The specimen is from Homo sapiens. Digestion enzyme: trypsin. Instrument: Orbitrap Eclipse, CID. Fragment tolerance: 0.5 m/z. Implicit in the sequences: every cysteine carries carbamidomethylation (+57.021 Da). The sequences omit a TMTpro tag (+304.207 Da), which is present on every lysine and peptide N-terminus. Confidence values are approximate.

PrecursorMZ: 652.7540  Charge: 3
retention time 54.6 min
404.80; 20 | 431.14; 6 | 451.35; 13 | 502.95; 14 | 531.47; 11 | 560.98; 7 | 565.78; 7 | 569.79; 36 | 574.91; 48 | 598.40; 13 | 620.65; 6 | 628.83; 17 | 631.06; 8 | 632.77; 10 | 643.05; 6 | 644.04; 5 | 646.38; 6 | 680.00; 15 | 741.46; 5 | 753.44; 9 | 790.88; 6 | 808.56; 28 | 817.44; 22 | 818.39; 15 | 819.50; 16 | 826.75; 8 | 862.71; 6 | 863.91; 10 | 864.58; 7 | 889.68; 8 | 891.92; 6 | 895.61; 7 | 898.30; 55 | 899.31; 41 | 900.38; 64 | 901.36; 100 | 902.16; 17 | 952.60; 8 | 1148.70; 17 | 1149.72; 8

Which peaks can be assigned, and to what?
[(451.35, "y(1)"), (598.40, "y(2)"), (895.61, "y(5)"), (952.60, "y(6)"), (790.88, "y(9)²⁺"), (502.95, "b(4)²⁺"), (531.47, "b(5)²⁺"), (680.00, "b(8)²⁺"), (753.44, "b(9)²⁺"), (404.80, "b(2)²⁺ or y(4)²⁺"), (574.91, "y(8)²⁺ or b(6)²⁺"), (808.56, "y(4) or b(2)"), (1148.70, "y(8) or b(6)")]

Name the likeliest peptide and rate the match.
AKPVGSPLFK (prob. 99%)

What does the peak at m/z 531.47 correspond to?
The signal at m/z 531.47 corresponds to b(5)²⁺, namely the first 5 residues (AKPVG), charge 2+.

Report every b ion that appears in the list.
b4, b5, b8 and b9.